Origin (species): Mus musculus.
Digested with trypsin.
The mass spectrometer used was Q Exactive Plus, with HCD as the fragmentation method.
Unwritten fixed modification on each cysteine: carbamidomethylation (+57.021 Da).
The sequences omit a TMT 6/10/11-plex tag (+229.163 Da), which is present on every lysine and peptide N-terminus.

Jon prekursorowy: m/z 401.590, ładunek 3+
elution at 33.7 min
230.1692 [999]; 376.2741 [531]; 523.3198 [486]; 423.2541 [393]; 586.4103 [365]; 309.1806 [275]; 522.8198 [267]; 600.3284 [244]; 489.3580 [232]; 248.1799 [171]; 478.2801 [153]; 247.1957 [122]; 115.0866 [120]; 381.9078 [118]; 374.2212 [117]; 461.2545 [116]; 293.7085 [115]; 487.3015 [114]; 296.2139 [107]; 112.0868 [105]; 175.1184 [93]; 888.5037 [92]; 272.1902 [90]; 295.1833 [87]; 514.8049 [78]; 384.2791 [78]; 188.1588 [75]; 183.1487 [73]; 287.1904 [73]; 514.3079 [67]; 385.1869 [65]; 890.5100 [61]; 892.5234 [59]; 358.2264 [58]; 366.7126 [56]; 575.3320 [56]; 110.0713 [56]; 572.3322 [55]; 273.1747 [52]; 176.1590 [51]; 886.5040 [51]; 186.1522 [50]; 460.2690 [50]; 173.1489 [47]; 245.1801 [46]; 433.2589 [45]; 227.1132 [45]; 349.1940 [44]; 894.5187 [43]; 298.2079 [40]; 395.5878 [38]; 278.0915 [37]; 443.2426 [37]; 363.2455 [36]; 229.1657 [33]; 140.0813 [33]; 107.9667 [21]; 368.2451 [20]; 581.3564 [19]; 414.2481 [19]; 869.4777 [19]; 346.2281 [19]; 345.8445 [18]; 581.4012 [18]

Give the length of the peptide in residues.
7 residues.

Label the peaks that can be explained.
imm(R-NH3) at 112.0868; intact tag at 230.1692; y2++ at 245.1801; b1 at 287.1904; y3++ at 293.7085; b4++ at 309.1806; a2 at 346.2281; b5-NH3++ at 349.1940; y4-NH3++ at 363.2455; b2 at 374.2212; y1 at 376.2741; prec-H2O+++ at 395.5878; b6++ at 414.2481; a3 at 433.2589; b3-H2O at 443.2426; b3 at 461.2545; y2 at 489.3580; y3 at 586.4103; b4-NH3 at 600.3284

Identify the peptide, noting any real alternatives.
GSSRPLK [firm, 99%]